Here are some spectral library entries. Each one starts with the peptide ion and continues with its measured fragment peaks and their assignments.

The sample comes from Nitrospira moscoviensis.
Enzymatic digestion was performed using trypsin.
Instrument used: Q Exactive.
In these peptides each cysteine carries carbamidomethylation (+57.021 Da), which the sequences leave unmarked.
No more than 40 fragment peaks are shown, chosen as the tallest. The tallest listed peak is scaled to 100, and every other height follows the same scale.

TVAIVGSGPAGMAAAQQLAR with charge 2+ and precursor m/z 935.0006
	129.101 [3]
	157.133 [13] [internal AI-CO]
	173.128 [24] [a2]
	175.118 [8] [y1]
	185.128 [14] [internal AI]
	201.122 [48] [b2]
	226.117 [3] [internal GPA]
	239.175 [4]
	246.155 [7] [y2]
	254.149 [5] [b3-H2O]
	272.159 [100] [b3]
	282.180 [5]
	284.195 [6] [internal VAI]
	327.165 [4]
	357.248 [20] [a4]
	359.240 [6] [y3]
	367.233 [10] [b4-H2O]
	371.228 [8]
	385.242 [32] [b4]
	398.202 [6]
	410.236 [4]
	466.299 [3] [b5-H2O]
	487.296 [7] [y4]
	592.809 [6] [y12++]
	615.358 [6] [y5]
	686.390 [12] [y6]
	757.428 [14] [y7]
	828.463 [22] [y8]
	959.505 [10] [y9]
	1016.523 [23] [y10]
	1087.566 [5] [y11]
	1184.616 [47] [y12]
	1224.612 [4] [y13-NH3]
	1241.632 [37] [y13]
	1328.671 [27] [y14]
	1367.683 [5] [y15-H2O]
	1368.670 [6] [y15-NH3]
	1385.688 [83] [y15]
	1484.755 [36] [y16]
	1597.839 [4] [y17]
Confidence: 0.99

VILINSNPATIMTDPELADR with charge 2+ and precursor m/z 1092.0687
	175.118 [19] [y1]
	185.164 [17] [a2]
	199.179 [7] [internal IL-CO]
	202.081 [3] [internal NS]
	209.061 [3]
	213.159 [43] [b2]
	221.580 [4]
	227.174 [6] [internal IL]
	228.134 [6] [internal IN]
	281.221 [4]
	283.140 [4] [internal NPA]
	301.057 [3]
	301.149 [3]
	316.125 [3] [internal NSN]
	326.242 [36] [b3]
	341.217 [10] [internal LIN]
	361.182 [5] [y3]
	396.223 [5]
	410.239 [3]
	411.331 [4] [a4]
	439.330 [3] [b4]
	440.282 [3]
	474.264 [9] [y4]
	509.307 [4]
	700.359 [100] [y6]
	730.335 [3]
	737.423 [3] [b7-NH3]
	876.450 [4]
	916.434 [5] [y8]
	1047.468 [18] [y9]
	1160.545 [10] [y10]
	1255.570 [3]
	1261.604 [10] [y11]
	1332.628 [5] [y12]
	1429.692 [47] [y13]
	1475.189 [3]
	1543.728 [6] [y14]
	1630.752 [7] [y15]
	1631.729 [5]
	1744.805 [12] [y16]
Confidence: 0.99

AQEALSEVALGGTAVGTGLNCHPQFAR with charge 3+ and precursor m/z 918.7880
	200.102 [68] [b2]
	201.086 [12] [internal EA]
	217.081 [12] [internal SE]
	246.155 [11] [y2]
	258.107 [11] [internal QE]
	269.123 [14]
	287.134 [12] [internal GGTA]
	312.118 [18] [b3-NH3]
	316.149 [16] [internal SEV]
	329.144 [52] [b3]
	369.174 [10]
	383.149 [11] [b4-NH3]
	387.185 [14] [internal SEVA]
	393.222 [11] [y3]
	400.178 [26] [b4]
	513.266 [11] [b5]
	590.289 [8]
	618.333 [100] [y5]
	679.322 [13] [y12++]
	713.412 [10]
	729.349 [10]
	755.388 [24] [y6]
	843.407 [9] [y16++]
	871.917 [19] [y17++]
	915.423 [12] [y7]
	928.450 [12] [y18++]
	963.981 [13] [y19++]
	1029.462 [24] [y8]
	1121.552 [8] [y22++]
	1142.547 [9] [y9]
	1199.562 [27] [y10]
	1300.617 [16] [y11]
	1340.612 [9] [y12-NH3]
	1357.636 [82] [y12]
	1456.701 [24] [y13]
	1527.744 [16] [y14]
	1628.805 [8] [y15]
	1685.808 [10] [y16]
	1742.829 [27] [y17]
	1855.911 [10] [y18]
Confidence: 0.99

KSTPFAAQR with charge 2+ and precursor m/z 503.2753
	70.066 [19] [Imm-P]
	72.370 [15]
	74.060 [34] [Imm-T]
	84.081 [100] [Imm-K-NH3]
	91.058 [12]
	101.108 [9] [a1]
	110.071 [18]
	119.081 [53]
	129.102 [59]
	149.045 [6]
	167.055 [28]
	175.118 [26] [y1]
	181.097 [9]
	195.075 [17]
	198.123 [14] [b2-H2O]
	199.108 [6] [b2-NH3]
	230.112 [21]
	237.134 [7]
	239.094 [8]
	263.150 [6]
	299.060 [48]
	305.193 [26]
	340.711 [10]
	344.975 [9]
	345.188 [10] [y6++]
	345.699 [7]
	359.026 [6]
	373.254 [7]
	389.238 [22]
	405.221 [8]
	415.033 [8]
	444.754 [6]
	445.251 [9] [y4]
	472.324 [13]
	592.313 [11] [y5]
	609.384 [12]
	689.369 [66] [y6]
	777.469 [65]
	790.416 [14] [y7]
	877.443 [26] [y8]
Confidence: 0.99

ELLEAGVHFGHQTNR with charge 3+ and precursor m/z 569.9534
	120.080 [8] [Imm-F]
	129.102 [27]
	141.101 [10]
	147.111 [9]
	169.096 [23]
	175.118 [24] [y1]
	197.127 [31]
	215.138 [100] [a2]
	225.097 [38]
	225.122 [11] [b2-H2O]
	243.132 [48] [b2]
	257.139 [9] [internal HF-CO]
	285.133 [10] [internal HF]
	294.154 [8] [internal GVH]
	338.203 [12] [b3-H2O]
	351.031 [9]
	354.138 [12]
	365.192 [8] [internal AGVH]
	390.208 [8] [y3]
	423.197 [11]
	437.194 [26]
	485.721 [11]
	498.738 [50] [y8++]
	507.243 [8]
	518.261 [13] [y4]
	521.239 [17]
	576.782 [20] [y10++]
	612.301 [36] [y11++]
	649.293 [10]
	655.321 [13] [y5]
	667.816 [18] [y12-H2O++]
	676.823 [24] [y12++]
	712.343 [55] [y6]
	733.370 [12] [y13++]
	736.322 [19]
	786.387 [8]
	787.390 [16]
	859.410 [58] [y7]
	873.383 [13]
	996.467 [20] [y8]
Confidence: 0.99